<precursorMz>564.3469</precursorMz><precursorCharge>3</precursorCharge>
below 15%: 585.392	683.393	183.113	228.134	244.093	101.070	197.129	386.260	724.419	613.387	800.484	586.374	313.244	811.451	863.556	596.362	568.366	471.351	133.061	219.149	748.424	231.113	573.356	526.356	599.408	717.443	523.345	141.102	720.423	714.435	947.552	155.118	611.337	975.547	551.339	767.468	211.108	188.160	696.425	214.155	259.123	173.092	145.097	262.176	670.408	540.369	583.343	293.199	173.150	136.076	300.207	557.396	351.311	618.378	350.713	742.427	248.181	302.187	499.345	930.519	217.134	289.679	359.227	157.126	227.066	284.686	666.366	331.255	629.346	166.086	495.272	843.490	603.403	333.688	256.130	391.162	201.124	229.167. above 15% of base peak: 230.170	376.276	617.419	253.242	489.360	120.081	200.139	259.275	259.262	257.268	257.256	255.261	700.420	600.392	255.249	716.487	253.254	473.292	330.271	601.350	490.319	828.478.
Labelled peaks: {"230.170": "intact tag", "376.276": "y_1", "120.081": "imm(F)", "700.420": "y_4-NH3", "716.487": "b_4", "473.292": "y_2-NH3", "601.350": "y_8^2+", "490.319": "b_2", "828.478": "y_5-H2O", "585.392": "b_3-H2O", "586.374": "y_3-NH3", "717.443": "y_4", "350.713": "y_4-NH3^2+", "359.227": "y_4^2+", "666.366": "y_9-NH3^2+", "603.403": "b_3"}
Likeliest peptide: (+229.16)-LFLIEENINK(+229.16)
Assignment confidence: low, 40%
Competing matches: (+229.16)-DK(+229.16)ASDVQIK(+229.16) (very low, 5%); another sequence or form (low, 55%)
More than one sequence is compatible with the scan.
Measured neutral mass: 1690.019 Da

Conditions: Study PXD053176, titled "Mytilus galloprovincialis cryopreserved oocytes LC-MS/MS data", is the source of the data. The biological material was derived from Mytilus galloprovincialis. The sample: material: oocytes; multiplexed conditions: seawater control, DMSO 1.5 M, ethylene glycol 1.5 M, each cryoprotectant with flash freezing or monitored slow freezing; fraction: 6. Proteins were proteolysed with trypsin. Mass spectrometer: LTQ Orbitrap Elite.